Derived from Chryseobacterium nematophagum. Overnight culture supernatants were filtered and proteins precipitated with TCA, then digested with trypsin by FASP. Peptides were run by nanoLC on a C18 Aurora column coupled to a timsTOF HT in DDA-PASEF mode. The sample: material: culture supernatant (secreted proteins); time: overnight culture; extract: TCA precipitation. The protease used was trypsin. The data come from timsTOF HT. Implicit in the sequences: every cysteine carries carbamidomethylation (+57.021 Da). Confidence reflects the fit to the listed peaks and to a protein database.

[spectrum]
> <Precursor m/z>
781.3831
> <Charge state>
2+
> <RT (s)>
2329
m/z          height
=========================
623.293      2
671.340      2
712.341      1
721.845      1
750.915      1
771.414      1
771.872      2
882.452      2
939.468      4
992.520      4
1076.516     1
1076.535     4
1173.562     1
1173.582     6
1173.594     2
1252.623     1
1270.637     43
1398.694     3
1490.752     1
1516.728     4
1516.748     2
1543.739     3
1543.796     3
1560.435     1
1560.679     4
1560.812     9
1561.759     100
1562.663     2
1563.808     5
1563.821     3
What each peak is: b6 = 623.293; y13^2 = 671.340; y6 = 712.341; y8 = 882.452; y9 = 939.468; y10 = 1076.535; y11 = 1173.582; y12-H2O = 1252.623; y12 = 1270.637; y14 = 1398.694; precursor = 1561.759
Peptide call: YGAPPHGGLAFGFDR (99%)
Modifications: none
Formula: C73H100N20O19
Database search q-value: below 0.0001
Protein match: Aspartate--tRNA ligase (aspS, A0A3M7L5V3)
Residues: 520-534
Observed mass: 1560.752 Da
Residues the ladder does not order: G8-L9, A10-R15